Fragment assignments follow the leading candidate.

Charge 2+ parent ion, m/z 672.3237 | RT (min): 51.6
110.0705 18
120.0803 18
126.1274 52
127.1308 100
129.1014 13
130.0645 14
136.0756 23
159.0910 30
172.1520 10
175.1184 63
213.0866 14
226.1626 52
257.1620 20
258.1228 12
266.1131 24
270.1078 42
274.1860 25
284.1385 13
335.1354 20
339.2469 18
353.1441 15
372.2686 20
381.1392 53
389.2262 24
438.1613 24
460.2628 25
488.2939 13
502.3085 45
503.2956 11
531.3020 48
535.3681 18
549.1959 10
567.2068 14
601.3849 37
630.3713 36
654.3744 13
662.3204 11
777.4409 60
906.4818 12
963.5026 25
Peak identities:
y1 +R 175.1184
y2 +V 274.1860
y3 +W 460.2628
y4 +A 531.3020
y5 +V 630.3713
y6 +F 777.4409
y6 2+ 389.2262
y7 +E 906.4818
y8 +G 963.5026
b3 +[-17.0265]-QGP 266.1131
b4 +D 381.1392
b5 +G 438.1613
b6 +E 567.2068
y2-NH3 257.1620
b6-H2O 549.1959
a4 353.1441
PD internal 213.0866
AW internal 258.1228
GPD internal 270.1078
immonium F 120.0803
immonium W 159.0910
Likeliest peptide: [-17.0265]-QGPDGEFVAWVR
Reliability: 0.99
PTMs: cyclisation to pyroglutamate on the N-terminus
Elemental formula: C62H86N16O18
Calculated monoisotopic mass: 1342.6306 Da
Error: +1.7 ppm
Intensity explained: 54%
Backbone bonds with an ion: 9 of 11
Protein: Thymidylate kinase (tmk, A0AA45L3B1)
Residues: 112-123
Taxon: Actinosynnema pretiosum
Observed mass: 1342.633 Da
Order taken from the database: Q1-P3

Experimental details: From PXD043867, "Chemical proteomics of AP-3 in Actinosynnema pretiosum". The sample comes from Actinosynnema pretiosum. The study asks which proteins of the ansamitocin P-3 (AP-3) producer Actinosynnema pretiosum bind its own product. Cell lysates were photo-crosslinked with an AP-3-derived diazirine-alkyne probe (QG-YNE) or a control probe lacking AP-3 (dead-YNE), enriched on streptavidin, and compared by TMT 2-plex in three assays with different UV exposure times. Sample details: strain: ATCC 31280; material: mycelium cell lysate; genotype: wild type; extract: photoaffinity probe pull-down, streptavidin enrichment; tmt mix: dead-YNE control probe (126) and QG-YNE AP-3 probe (127). Proteins were proteolysed with trypsin. Instrument: Orbitrap Fusion Lumos; fragmentation: HCD.